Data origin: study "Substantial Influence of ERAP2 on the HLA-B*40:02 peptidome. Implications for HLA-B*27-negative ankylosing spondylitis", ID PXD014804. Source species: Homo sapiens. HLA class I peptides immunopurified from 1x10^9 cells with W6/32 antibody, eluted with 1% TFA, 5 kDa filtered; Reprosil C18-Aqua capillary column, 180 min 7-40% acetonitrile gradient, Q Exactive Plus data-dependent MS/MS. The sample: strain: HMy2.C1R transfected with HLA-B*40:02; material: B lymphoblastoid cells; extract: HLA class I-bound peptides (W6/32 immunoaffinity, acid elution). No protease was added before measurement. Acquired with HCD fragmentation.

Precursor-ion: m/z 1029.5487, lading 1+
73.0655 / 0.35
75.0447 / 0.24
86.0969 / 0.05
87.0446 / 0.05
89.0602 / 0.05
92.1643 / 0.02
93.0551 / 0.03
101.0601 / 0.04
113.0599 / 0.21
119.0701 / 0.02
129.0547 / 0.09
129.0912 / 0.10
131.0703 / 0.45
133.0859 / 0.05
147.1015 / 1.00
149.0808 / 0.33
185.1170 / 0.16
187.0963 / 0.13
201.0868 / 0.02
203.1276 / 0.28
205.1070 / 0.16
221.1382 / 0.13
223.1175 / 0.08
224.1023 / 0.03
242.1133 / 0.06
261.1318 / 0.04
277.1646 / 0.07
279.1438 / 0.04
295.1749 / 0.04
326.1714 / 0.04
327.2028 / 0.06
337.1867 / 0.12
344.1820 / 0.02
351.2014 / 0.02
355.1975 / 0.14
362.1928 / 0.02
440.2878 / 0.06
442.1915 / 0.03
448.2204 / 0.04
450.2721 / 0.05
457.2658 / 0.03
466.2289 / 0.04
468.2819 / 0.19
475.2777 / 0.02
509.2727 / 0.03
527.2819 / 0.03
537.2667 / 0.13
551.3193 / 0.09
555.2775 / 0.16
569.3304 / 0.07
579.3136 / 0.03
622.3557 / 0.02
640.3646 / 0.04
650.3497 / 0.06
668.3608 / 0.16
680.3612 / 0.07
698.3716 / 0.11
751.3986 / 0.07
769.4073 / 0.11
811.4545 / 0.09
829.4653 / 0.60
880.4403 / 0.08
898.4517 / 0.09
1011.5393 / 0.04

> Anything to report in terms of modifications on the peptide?
No.

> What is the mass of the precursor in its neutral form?
1028.541 Da = 1 × (m/z − 1.00728).

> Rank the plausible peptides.
AEPGSILTEL
Estimated confidence: almost certain

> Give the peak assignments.
| m/z | ion |
|---|---|
| 86.0969 | Imm-L/I |
| 201.0868 | b(2) |
| 224.1023 | internal PGS-H2O |
| 242.1133 | internal PGS |
| 344.1820 | y(3)-H2O |
| 355.1975 | internal PGSI |
| 362.1928 | y(3) |
| 442.1915 | b(5) |
| 457.2658 | y(4)-H2O |
| 468.2819 | internal PGSIL |
| 475.2777 | y(4) |
| 527.2819 | a(6) |
| 537.2667 | b(6)-H2O |
| 555.2775 | b(6) |
| 569.3304 | internal PGSILT |
| 640.3646 | a(7) |
| 650.3497 | b(7)-H2O |
| 668.3608 | b(7) |
| 751.3986 | b(8)-H2O |
| 769.4073 | b(8) |
| 811.4545 | y(8)-H2O |
| 829.4653 | y(8) |
| 880.4403 | b(9)-H2O |
| 898.4517 | b(9) |
| 1011.5393 | prec-H2O |

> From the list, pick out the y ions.
y3, y4 and y8.